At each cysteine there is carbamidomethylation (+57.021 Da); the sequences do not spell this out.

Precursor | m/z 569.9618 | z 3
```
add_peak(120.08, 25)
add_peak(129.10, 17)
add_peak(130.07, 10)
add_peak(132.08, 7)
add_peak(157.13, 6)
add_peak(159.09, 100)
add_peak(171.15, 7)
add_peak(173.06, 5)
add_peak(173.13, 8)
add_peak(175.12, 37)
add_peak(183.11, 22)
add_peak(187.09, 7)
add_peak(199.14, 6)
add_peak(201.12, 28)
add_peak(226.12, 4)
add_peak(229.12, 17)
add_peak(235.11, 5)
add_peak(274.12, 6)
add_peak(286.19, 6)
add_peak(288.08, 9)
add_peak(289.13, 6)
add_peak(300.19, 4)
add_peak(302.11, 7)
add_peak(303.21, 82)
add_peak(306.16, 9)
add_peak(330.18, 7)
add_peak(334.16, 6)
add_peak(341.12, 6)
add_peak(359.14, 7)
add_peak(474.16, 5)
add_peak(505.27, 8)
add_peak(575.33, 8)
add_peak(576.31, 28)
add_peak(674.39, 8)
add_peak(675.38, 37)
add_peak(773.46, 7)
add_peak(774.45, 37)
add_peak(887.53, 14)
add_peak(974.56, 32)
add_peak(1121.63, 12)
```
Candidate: LN(+0.98)GDWFSIVVASDKR (0.98)
Molecular formula: C77H118N20O24; Calculated mass: 1706.8628 Da; Backbone bonds with an ion: 10 of 14; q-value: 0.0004; Residues the ladder does not order: L1-N2, G3-W5, S12-D13
Assigned peaks:
175.12 → y1
303.21 → y2
505.27 → y4
576.31 → y5
675.38 → y6
774.45 → y7
887.53 → y8
974.56 → y9
1121.63 → y10
229.12 → b2
286.19 → y2-NH3
201.12 → a2
171.15 → internal VV-CO
173.06 → internal N(+0.98)G
199.14 → internal VV
235.11 → internal FS
274.12 → internal DW-CO
288.08 → internal N(+0.98)GD
300.19 → internal SIV
302.11 → internal DW
306.16 → internal WF-CO
334.16 → internal WF
359.14 → internal GDW
474.16 → internal N(+0.98)GDW
120.08 → imm F
159.09 → imm W

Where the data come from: This sample is of Rattus norvegicus origin. Recorded for this sample: method: nanoLC-MS/MS, data-dependent acquisition, label-free. The proteins underwent trypsin digestion.